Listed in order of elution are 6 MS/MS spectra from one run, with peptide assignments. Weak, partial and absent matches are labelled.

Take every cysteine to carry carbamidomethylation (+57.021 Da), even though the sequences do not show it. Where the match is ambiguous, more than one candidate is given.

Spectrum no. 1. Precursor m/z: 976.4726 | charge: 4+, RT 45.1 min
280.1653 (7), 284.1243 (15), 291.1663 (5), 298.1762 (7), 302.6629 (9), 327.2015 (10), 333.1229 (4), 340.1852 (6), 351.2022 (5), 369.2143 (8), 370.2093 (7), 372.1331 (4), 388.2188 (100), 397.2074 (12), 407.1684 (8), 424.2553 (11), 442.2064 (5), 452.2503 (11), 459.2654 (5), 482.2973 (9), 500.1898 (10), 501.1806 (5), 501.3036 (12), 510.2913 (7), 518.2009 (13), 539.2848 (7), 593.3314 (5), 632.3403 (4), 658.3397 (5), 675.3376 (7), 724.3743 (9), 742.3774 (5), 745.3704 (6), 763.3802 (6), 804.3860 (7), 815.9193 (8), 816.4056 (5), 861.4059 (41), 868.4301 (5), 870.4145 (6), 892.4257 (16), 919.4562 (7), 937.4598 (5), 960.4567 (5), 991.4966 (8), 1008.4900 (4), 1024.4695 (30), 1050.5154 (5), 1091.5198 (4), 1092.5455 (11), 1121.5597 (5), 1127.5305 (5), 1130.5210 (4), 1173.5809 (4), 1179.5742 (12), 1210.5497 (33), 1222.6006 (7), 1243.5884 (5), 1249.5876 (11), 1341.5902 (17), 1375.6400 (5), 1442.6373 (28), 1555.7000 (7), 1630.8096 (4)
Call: SGMGGQPSPLN(deam)YQHIATPTVYAPSGPISTVEMMIPGSK via the M+1 peak
Assignment confidence: 45%
Other contenders: SGMGGQPSPLNYQHIATPTVYAPSGPISTVEMMIPGSK via the M+2 peak (prob. 35%); SGMGGQPSPLNYQ(deam)HIATPTVYAPSGPISTVEMMIPGSK via the M+1 peak (prob. 10%)
The 1 Da shift has two readings: isotope or deamidation.
Source protein: Far upstream fuse binding protein (A0A068Y9H3)
Fragment assignments, taking the likeliest candidate: 280.1653 -> int. SPL-18 | 291.1663 -> y3 | 298.1762 -> int. SPL | 333.1229 -> b4 | 370.2093 -> y4-18 | 372.1331 -> b5-18 | 388.2188 -> y4 | 452.2503 -> int. PSGPI | 500.1898 -> b6-18 | 501.1806 -> b6-17 | 501.3036 -> y5 | 518.2009 -> b6 | 539.2848 -> int. PSGPIS | 632.3403 -> y6 | 745.3704 -> y7-18 | 763.3802 -> y7 | 815.9193 -> y16(2+) | 892.4257 -> y8 | 991.4966 -> y9 | 1092.5455 -> y10 | 1127.5305 -> b22-18(2+) | 1179.5742 -> y11 | 1630.8096 -> y16

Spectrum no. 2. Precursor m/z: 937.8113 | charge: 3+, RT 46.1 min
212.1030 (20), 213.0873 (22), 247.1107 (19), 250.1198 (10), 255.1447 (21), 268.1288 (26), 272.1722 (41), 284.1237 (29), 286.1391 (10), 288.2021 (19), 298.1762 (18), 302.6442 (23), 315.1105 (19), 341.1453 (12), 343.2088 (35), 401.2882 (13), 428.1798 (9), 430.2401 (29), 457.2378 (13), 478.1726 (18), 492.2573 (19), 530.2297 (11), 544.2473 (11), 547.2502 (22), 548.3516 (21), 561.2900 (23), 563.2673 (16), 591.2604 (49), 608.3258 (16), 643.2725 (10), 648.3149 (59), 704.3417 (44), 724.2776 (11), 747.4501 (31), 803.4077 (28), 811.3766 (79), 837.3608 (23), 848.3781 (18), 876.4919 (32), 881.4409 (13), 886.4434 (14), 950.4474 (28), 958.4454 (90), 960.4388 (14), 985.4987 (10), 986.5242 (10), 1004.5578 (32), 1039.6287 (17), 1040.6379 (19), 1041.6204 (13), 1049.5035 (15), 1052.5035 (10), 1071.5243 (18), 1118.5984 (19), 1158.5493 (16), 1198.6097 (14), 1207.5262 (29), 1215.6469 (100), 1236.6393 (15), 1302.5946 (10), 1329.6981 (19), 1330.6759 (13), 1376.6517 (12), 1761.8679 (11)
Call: VM(ox)PGCYLIVPSTFNPNQEAQFIIR via the M+1 peak
Assignment confidence: 90%
Mods: oxidation on M2
Cleavages seen: 14 of 23
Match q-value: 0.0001
Source protein: Calpain (EmuJ_000719700, A0A068YBR8)
Residues whose order the peaks leave open: V1-M2, P3-Y6, P10-F13, A19-Q20, I23-R24
Fragment assignments: 247.1107 -> b2 | 268.1288 -> int. PST-18 | 286.1391 -> int. PST | 288.2021 -> y2 | 315.1105 -> int. PGC | 401.2882 -> y3 | 430.2401 -> y7-17(2+) | 478.1726 -> int. PGCY | 547.2502 -> int. PSTFN | 548.3516 -> y4 | 591.2604 -> int. PGCYL | 608.3258 -> y10(2+) | 704.3417 -> int. PGCYLI | 724.2776 -> b6 | 747.4501 -> y6 | 837.3608 -> b7 | 876.4919 -> y7 | 881.4409 -> y15(2+) | 886.4434 -> b8-64 | 950.4474 -> b8 | 1004.5578 -> y8 | 1049.5035 -> b9 | 1118.5984 -> y9 | 1198.6097 -> y10-17 | 1215.6469 -> y10 | 1329.6981 -> y11 | 1761.8679 -> y15

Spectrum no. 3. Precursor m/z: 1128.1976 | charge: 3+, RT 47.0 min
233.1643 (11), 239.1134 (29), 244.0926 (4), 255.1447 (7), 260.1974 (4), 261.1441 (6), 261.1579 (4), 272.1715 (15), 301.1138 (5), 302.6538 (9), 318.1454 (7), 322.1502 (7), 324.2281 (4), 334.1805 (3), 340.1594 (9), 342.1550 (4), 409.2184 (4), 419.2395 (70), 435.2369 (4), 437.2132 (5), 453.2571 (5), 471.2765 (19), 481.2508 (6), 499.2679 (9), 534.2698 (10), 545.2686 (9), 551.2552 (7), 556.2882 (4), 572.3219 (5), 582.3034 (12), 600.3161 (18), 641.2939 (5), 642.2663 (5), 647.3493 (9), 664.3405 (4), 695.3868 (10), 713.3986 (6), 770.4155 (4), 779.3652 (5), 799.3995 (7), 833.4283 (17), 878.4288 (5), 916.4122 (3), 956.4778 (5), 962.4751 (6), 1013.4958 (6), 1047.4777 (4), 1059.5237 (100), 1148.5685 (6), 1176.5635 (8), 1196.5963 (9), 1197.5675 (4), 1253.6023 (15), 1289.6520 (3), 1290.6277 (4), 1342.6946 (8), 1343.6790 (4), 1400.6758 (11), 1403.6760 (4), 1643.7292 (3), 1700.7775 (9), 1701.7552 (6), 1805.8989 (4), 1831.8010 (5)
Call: FITHTLGGEGYLNFMGNEFGHPEWLDFPR via the M+1 peak
Assignment confidence: 98%
Mods: none
Cleavages seen: 23 of 28
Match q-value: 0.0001
Source protein: 1,4-alpha-glucan branching enzyme (EmuJ_000239850, A0A087W1Q2)
Residues whose order the peaks leave open: F1-I2, T3-H4, G8-E9, N17-E18, P28-R29
Fragment assignments: 233.1643 -> a2 | 239.1134 -> int. TH | 244.0926 -> int. NE | 255.1447 -> y2-17 | 261.1579 -> b2 | 272.1715 -> y2 | 301.1138 -> int. GNE | 322.1502 -> int. THT-18 | 340.1594 -> int. THT | 342.1550 -> int. FGH | 409.2184 -> int. HTLG | 419.2395 -> y3 | 481.2508 -> b4-18 | 499.2679 -> b4 | 534.2698 -> y4 | 572.3219 -> a5 | 582.3034 -> b5-18 | 600.3161 -> b5 | 641.2939 -> int. PEWLD | 647.3493 -> y5 | 695.3868 -> b6-18 | 713.3986 -> b6 | 770.4155 -> b7 | 833.4283 -> y6 | 916.4122 -> y15(2+) | 956.4778 -> b9 | 962.4751 -> y7 | 1013.4958 -> b10 | 1059.5237 -> y8 | 1148.5685 -> a11 | 1176.5635 -> b11 | 1196.5963 -> y9 | 1253.6023 -> y10 | 1289.6520 -> b12 | 1400.6758 -> y11 | 1403.6760 -> b13 | 1643.7292 -> y13 | 1700.7775 -> y14 | 1831.8010 -> y15

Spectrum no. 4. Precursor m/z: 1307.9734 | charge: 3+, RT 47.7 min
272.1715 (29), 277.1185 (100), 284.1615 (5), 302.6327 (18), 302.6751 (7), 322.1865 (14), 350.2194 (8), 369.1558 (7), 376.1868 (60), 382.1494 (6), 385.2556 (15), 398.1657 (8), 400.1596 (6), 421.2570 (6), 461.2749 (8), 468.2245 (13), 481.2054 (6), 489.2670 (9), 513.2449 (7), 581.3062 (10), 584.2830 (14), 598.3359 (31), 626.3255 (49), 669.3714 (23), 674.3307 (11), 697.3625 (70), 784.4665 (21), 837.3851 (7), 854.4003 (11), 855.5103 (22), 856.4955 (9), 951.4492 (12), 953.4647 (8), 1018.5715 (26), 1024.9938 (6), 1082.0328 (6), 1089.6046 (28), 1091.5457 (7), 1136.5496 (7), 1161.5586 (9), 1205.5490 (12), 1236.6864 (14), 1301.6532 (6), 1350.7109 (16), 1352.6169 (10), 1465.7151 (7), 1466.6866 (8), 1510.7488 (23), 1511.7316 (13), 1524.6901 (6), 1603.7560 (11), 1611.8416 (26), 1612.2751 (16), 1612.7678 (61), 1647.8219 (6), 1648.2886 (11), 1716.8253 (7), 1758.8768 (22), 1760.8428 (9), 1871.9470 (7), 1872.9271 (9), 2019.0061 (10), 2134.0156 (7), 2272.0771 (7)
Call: FEVIHAPGNETLN(deam)QVHDFLFTCNFAYASAQILPR via the M+1 peak
Assignment confidence: 40%
Other contenders: FEVIHAPGN(deam)ETLNQVHDFLFTCNFAYASAQILPR via the M+1 peak (prob. 35%); FEVIHAPGNETLNQ(deam)VHDFLFTCNFAYASAQILPR via the M+1 peak (prob. 10%)
Fragment assignments, taking the likeliest candidate: 272.1715 -> y2 | 277.1185 -> b2 | 322.1865 -> int. IHA | 350.2194 -> int. VIH | 376.1868 -> b3 | 385.2556 -> y3 | 398.1657 -> int. PGNE | 400.1596 -> int. HDF | 421.2570 -> int. VIHA | 461.2749 -> a4 | 489.2670 -> b4 | 513.2449 -> int. HDFL | 598.3359 -> a5 | 626.3255 -> b5 | 669.3714 -> a6 | 697.3625 -> b6 | 784.4665 -> y7 | 855.5103 -> y8 | 1018.5715 -> y9 | 1082.0328 -> b19(2+) | 1089.6046 -> y10 | 1236.6864 -> y11 | 1301.6532 -> prec-18(3+) | 1350.7109 -> y12 | 1510.7488 -> y13 | 1524.6901 -> b26-18(2+) | 1603.7560 -> b28-18(2+) | 1612.7678 -> b28(2+) | 1648.2886 -> b29(2+) | 1716.8253 -> y30(2+) | 1758.8768 -> y15 | 1871.9470 -> y16 | 2019.0061 -> y17 | 2134.0156 -> y18

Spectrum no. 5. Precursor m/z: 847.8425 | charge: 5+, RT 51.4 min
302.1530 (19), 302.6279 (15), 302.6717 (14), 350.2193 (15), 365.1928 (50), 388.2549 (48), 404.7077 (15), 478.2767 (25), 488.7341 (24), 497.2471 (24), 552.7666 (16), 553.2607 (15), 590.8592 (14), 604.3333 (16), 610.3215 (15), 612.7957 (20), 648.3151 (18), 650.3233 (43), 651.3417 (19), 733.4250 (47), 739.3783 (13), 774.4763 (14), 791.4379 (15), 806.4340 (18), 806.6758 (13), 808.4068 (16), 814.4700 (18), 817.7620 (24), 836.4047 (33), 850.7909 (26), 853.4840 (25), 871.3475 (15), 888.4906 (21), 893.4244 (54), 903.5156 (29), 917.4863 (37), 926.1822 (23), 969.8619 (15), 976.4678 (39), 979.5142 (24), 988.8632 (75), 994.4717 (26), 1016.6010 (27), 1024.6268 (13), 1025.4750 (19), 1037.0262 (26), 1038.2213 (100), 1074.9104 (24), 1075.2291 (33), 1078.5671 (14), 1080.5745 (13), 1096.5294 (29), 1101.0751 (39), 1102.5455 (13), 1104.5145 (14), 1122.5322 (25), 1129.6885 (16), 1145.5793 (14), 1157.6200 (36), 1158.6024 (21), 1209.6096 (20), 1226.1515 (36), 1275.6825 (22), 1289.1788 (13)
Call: LNHLGDWGTQFGMLIVHLKDTFEDLGDRPLPITDLQK via the M+2 peak
Assignment confidence: 99%
Mods: none
Cleavages seen: 22 of 36
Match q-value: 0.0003
Source protein: arginine--tRNA ligase (EmuJ_000348100, A0A068XVN0)
Residues whose order the peaks leave open: L1-H3, G5-D6, T21-D24, L25-D27, R28-L30, P31-I32, T33-D34, L35-K37
Fragment assignments: 302.1530 -> int. GML | 302.6717 -> y5(2+) | 350.2193 -> int. IVH | 365.1928 -> b3 | 388.2549 -> y3 | 478.2767 -> b4 | 488.7341 -> b9-18(2+) | 552.7666 -> b10-18(2+) | 553.2607 -> b10-17(2+) | 590.8592 -> y10(2+) | 604.3333 -> y5 | 650.3233 -> b6 | 733.4250 -> y13(2+) | 808.4068 -> a7 | 814.4700 -> y7 | 817.7620 -> y21(3+) | 836.4047 -> b7 | 850.7909 -> y22(3+) | 888.4906 -> y23(3+) | 893.4244 -> b8 | 926.1822 -> y24(3+) | 969.8619 -> y25(3+) | 976.4678 -> b9-18 | 979.5142 -> y17(2+) | 988.8632 -> y26(3+) | 994.4717 -> b9 | 1037.0262 -> y18(2+) | 1080.5745 -> y28(3+) | 1101.0751 -> y19(2+) | 1104.5145 -> b10-18 | 1122.5322 -> b10 | 1157.6200 -> y20(2+) | 1226.1515 -> y21(2+) | 1275.6825 -> y22(2+)

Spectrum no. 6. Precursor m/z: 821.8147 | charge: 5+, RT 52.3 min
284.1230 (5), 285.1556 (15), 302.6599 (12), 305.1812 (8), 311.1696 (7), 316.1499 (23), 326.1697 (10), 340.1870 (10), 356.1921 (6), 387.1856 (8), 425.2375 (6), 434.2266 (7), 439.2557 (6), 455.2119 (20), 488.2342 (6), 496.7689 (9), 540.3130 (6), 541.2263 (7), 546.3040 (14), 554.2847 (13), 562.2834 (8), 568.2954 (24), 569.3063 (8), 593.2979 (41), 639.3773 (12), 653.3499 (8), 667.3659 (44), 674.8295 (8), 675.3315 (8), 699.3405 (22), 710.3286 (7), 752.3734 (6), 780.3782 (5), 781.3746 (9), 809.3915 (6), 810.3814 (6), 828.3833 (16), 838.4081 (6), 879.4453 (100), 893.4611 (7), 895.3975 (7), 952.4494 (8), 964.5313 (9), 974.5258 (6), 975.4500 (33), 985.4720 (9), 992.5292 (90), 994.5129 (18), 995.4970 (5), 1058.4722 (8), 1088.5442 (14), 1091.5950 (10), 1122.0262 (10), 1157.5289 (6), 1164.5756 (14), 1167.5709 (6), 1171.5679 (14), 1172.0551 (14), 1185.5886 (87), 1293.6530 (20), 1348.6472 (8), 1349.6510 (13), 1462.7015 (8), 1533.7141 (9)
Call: VPIEDLPDLVSDLAN(deam)GIVSWHDALANYPLFEHQEASK via the M+1 peak
Assignment confidence: 80%
Other contenders: VPIEDLPDLVSDLANGIVSWHDALANYPLFEHQEASK via the M+2 peak (prob. 10%)
The 1 Da shift has two readings: isotope or deamidation.
Source protein: Glycine--tRNA ligase (EmuJ_000976400, A0A068YIR2)
Fragment assignments, taking the likeliest candidate: 305.1812 -> y3 | 316.1499 -> int. SDL | 326.1697 -> int. DLP | 340.1870 -> int. PIE | 387.1856 -> int. SDLA | 425.2375 -> int. PDLV | 434.2266 -> y4 | 439.2557 -> b4 | 455.2119 -> int. PIED | 488.2342 -> y8(2+) | 554.2847 -> b5 | 562.2834 -> y5 | 568.2954 -> int. PIEDL | 593.2979 -> y10(2+) | 667.3659 -> b6 | 674.8295 -> y11(2+) | 675.3315 -> y11(2+) M+1 | 699.3405 -> y6 | 752.3734 -> int. PLFEHQ | 781.3746 -> y20(3+) | 810.3814 -> y7-18 | 828.3833 -> y7 | 879.4453 -> b8 | 964.5313 -> a9 | 974.5258 -> b9-18 | 975.4500 -> y8 | 985.4720 -> y17(2+) | 992.5292 -> b9 | 1088.5442 -> y9 | 1091.5950 -> b10 | 1122.0262 -> y19(2+) | 1167.5709 -> y10-18 | 1171.5679 -> y20(2+) | 1185.5886 -> y10 | 1293.6530 -> b12 | 1348.6472 -> y11 | 1349.6510 -> y24(2+) | 1462.7015 -> y12 | 1533.7141 -> y13

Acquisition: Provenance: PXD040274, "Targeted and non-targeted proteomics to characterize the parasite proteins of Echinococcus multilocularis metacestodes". The biological source of the sample is Echinococcus multilocularis. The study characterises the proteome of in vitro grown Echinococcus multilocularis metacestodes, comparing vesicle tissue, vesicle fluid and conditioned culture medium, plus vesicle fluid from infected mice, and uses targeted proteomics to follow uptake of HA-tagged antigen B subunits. Sample conditions: material: metacestode vesicle tissue; method: nanoLC C18, Q Exactive, data-dependent label-free. The protease used was trypsin. Dissociation method: HCD.